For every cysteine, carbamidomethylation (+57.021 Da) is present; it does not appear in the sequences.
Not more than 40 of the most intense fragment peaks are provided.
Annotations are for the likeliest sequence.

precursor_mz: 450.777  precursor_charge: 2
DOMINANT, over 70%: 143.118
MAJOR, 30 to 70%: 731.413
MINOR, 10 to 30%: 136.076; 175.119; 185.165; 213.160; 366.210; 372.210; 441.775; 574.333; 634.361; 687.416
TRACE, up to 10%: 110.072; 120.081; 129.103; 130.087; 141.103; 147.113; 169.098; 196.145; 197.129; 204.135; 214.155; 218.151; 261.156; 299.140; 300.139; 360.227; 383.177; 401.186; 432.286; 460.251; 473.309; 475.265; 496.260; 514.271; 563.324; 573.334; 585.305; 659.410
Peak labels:
- y1+ +K, 147.113
- y2+ +G, 204.135
- y3+ +G, 261.156
- y4+ +V, 360.227
- y5+ +L, 473.309
- y7+ +SV, 659.410
- y1-H2O+, 129.103
- y1-NH3+, 130.087
- a2+, 214.155
- p-H2O++, 441.775
Possible peptides:
1) QISVLVGGK, 90%
Mods: none | Formula: C40H73N11O12 | Calculated mass: 899.5440 Da | Bonds covered: 6 of 8 | Precursor neutral mass: 899.539 Da | Termini: one end was not made by the enzyme | Order not shown by the fragments: Q1-I2, S3-V4

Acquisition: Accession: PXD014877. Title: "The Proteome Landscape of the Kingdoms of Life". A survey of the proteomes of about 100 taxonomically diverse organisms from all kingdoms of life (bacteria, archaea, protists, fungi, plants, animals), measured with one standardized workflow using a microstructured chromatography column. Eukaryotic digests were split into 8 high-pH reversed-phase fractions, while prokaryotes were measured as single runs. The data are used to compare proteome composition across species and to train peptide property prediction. Experimental condition: organism: Gallus gallus; fraction: high-pH fraction 7. Proteins were cut into peptides with trypsin. The fragmentation method was HCD, and the measurements were made on Q Exactive.